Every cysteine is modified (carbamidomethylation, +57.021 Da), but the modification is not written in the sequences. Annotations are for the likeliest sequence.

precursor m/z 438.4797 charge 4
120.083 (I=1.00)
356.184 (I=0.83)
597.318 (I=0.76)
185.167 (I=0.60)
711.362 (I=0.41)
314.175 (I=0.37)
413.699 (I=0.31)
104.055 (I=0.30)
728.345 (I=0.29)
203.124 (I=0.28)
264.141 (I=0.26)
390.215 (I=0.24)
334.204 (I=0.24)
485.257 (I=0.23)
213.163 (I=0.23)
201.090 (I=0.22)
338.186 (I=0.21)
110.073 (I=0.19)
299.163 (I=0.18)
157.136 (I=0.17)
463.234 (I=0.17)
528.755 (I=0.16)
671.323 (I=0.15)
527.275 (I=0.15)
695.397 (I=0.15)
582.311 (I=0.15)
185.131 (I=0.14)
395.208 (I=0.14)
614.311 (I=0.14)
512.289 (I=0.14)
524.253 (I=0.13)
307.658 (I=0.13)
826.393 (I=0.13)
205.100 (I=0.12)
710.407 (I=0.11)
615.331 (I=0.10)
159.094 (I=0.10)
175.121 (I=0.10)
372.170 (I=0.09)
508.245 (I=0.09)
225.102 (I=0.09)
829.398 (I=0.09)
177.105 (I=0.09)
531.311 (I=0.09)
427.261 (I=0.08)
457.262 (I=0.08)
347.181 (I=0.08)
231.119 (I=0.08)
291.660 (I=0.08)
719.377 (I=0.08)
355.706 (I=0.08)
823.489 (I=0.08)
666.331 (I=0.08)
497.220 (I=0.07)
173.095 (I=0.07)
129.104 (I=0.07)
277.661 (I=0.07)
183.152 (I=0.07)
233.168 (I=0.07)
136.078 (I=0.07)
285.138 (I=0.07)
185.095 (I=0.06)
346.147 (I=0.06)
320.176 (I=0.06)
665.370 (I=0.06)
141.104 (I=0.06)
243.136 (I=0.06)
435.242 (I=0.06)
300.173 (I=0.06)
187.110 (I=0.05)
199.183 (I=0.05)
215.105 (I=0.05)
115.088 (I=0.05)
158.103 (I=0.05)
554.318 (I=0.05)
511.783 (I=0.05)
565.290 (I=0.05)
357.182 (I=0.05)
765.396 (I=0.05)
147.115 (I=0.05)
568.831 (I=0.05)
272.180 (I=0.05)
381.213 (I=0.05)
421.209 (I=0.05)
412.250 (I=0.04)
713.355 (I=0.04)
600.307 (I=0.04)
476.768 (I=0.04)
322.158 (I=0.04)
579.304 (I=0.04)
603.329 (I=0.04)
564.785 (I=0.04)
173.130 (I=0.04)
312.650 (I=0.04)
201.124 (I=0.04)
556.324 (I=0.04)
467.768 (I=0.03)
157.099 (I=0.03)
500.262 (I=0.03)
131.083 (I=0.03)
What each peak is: {"175.12": "y1 +R", "390.22": "y4 +GTG", "527.28": "y5 +H", "264.14": "y5++", "614.31": "y6 +S", "307.66": "y6++", "711.36": "y7 +P", "356.18": "y7++", "826.39": "y8 +D", "413.70": "y8++", "463.23": "y9++ +V", "528.76": "y10++ +M", "201.12": "b2 +LS", "338.19": "b3 +H", "485.26": "b4 +F", "243.14": "b4++", "582.31": "b5 +P", "291.66": "b5++", "695.40": "b6 +I", "347.18": "y7-H2O++", "320.18": "b3-H2O", "173.13": "a2", "457.26": "a4", "554.32": "a5", "157.10": "int(PS-CO)", "185.10": "int(PS)", "187.11": "int(VD-CO)", "203.12": "int(MV-CO)", "215.11": "int(VD)", "225.10": "int(SH)", "231.12": "int(MV)", "285.14": "int(HF)", "322.16": "int(PSH)", "346.15": "int(MVD)", "372.17": "int(SHF)", "104.06": "imm(M)", "110.07": "imm(H)", "120.08": "imm(F)"}
Candidate sequences:
* LSHFPIMVDPSHGTGR: firm, 99%
Modified residues: none | Mass error: +15.7 ppm | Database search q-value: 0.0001

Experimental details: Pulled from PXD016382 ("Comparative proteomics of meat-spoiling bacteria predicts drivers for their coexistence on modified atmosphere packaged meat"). Sample conditions: material: bacterial cells; medium: meat simulation medium; time: exponential growth phase. Proteins were cut into peptides with trypsin. The peptide ions were fragmented by HCD; the mass spectrometer was Q Exactive HF-X.